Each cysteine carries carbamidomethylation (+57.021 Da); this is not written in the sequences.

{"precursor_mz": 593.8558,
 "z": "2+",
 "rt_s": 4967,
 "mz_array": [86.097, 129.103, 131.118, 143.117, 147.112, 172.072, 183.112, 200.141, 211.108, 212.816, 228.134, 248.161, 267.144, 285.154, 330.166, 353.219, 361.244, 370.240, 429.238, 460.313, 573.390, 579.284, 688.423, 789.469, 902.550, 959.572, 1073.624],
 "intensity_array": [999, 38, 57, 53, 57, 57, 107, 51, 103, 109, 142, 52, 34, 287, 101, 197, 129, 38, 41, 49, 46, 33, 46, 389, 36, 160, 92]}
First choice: INGITDLVLTK (99%)
Mods: none; Molecular formula: C53H95N13O17; Backbone bonds with an ion: 10 of 10; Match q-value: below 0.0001; Observed mass: 1185.697 Da; Residues the ladder does not order: none
Annotation:
immonium L/I	86.097
y1-H2O	129.103
y1	147.112
NG internal	172.072
a2	200.141
b2-NH3	211.108
b2	228.134
y2	248.161
b3-H2O	267.144
b3	285.154
ITD internal	330.166
y3	361.244
y4	460.313
y5	573.390
y6	688.423
y7	789.469
y8	902.550
y9	959.572
y10	1073.624

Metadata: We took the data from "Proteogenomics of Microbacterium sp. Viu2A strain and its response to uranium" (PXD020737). Taxonomy: Microbacterium sp. Protease used: trypsin. Instrument | Q Exactive HF.